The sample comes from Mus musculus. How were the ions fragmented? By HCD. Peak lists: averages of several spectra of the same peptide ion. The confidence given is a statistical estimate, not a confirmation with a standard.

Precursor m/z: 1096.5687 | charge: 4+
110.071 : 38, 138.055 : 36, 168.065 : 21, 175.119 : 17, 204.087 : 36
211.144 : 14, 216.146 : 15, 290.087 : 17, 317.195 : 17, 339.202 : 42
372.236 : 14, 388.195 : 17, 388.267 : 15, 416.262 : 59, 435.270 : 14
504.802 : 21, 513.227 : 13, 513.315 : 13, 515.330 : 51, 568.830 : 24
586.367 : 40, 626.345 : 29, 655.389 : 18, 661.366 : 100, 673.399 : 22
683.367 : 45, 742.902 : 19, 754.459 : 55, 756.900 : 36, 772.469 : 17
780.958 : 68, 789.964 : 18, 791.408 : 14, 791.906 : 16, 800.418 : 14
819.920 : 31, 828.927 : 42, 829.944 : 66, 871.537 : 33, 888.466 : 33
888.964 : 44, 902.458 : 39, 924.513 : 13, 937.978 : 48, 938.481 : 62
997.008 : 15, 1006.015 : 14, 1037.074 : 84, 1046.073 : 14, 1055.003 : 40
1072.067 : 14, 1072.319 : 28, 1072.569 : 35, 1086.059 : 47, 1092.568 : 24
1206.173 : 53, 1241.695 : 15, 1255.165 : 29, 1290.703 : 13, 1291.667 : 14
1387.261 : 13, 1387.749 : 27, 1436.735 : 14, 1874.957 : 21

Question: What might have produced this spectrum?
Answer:
- [iTRAQ4plex]-ATVVASVVHQDNFSGFAPLQPQSAEPPPRPK[iTRAQ4plex]T[Phospho]PEIFR: 95%

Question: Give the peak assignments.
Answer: y(1) = 175.12 | y(3) = 435.27 | y(5) = 661.37 | y(12) 2+ = 829.94 | y(17) 2+ = 1086.06 | y(20) 2+ = 1255.17 | b(1) = 216.15 | b(2) = 317.20 | b(3) = 416.26 | b(4) = 515.33 | b(5) = 586.37 | b(6) = 673.40 | b(7) = 772.47 | b(8) = 871.54 | b(9) 2+ = 504.80 | b(10) 2+ = 568.83 | b(11) 2+ = 626.35 | b(12) 2+ = 683.37 | b(13) 2+ = 756.90 | b(14) 2+ = 800.42 | b(15) 2+ = 828.93 | b(16) 2+ = 902.46 | b(17) = 1874.96 | b(17) 2+ = 937.98 | y(12)-H3PO4 2+ = 780.96 | y(15)-H3PO4 2+ = 924.51 | y(17)-H3PO4 2+ = 1037.07 | y(20)-H3PO4 2+ = 1206.17 | y(21)-H3PO4 2+ = 1241.70 | y(24)-H3PO4 2+ = 1387.26 | b(6)-H2O = 655.39 | b(7)-H2O = 754.46 | b(14)-H2O 2+ = 791.41 | b(14)-NH3 2+ = 791.91 | b(15)-H2O 2+ = 819.92 | a(3) = 388.27 | prec-H3PO4 4+ = 1072.07 | int(PL) = 211.14 | int(PLQ) = 339.20 | int(PQSAE) = 513.23 | imm(H) = 110.07 | b(17) 2+ isotope = 938.48 | prec-H3PO4 4+ isotope = 1072.32 | prec-H3PO4 4+ 2nd isotope = 1072.57 | y(24)-H3PO4 2+ isotope = 1387.75

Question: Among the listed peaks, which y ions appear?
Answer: y1, y3, y5, y12, y17 and y20.

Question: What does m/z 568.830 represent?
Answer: m/z 568.830, ion b(10) 2+, the first 10 residues (ATVVASVVHQ), charge 2+.

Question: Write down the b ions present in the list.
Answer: b1, b2, b3, b4, b5, b6, b7, b8, b9, b10, b11, b12, b13, b14, b15, b16 and b17.

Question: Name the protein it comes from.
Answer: Neutrophil cytosol factor 2 (Ncf2, O70145), residues 202 to 238.